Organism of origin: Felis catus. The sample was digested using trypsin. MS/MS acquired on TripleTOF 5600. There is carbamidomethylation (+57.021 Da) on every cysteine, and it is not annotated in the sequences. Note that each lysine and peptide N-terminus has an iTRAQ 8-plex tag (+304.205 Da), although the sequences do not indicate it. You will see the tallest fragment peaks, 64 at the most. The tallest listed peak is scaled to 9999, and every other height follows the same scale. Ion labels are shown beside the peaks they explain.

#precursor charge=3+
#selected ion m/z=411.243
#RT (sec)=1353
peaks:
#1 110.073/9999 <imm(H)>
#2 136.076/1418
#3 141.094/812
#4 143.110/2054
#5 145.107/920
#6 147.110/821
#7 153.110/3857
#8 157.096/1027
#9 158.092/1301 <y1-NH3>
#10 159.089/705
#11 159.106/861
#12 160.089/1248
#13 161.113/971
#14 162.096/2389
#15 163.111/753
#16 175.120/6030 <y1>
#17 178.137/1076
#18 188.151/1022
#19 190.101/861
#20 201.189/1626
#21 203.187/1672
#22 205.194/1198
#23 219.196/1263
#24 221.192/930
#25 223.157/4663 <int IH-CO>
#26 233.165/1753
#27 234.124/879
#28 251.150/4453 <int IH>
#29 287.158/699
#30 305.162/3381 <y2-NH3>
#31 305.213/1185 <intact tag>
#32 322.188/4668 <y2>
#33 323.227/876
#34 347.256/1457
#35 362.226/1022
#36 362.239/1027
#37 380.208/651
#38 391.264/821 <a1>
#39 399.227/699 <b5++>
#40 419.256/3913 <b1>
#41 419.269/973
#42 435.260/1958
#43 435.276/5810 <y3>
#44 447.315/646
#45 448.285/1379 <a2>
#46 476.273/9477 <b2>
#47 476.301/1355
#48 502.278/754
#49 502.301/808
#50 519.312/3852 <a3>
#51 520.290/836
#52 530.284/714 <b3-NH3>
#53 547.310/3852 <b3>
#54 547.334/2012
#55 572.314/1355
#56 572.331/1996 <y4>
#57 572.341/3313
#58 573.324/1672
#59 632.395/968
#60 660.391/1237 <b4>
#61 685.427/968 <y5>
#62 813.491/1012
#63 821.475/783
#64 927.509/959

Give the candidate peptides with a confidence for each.
NGAIHIFR (confidence 0.99)

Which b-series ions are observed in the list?
b1, b2, b3, b4 and b5.

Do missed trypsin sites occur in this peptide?
None were missed.

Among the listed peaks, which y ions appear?
y1, y2, y3, y4 and y5.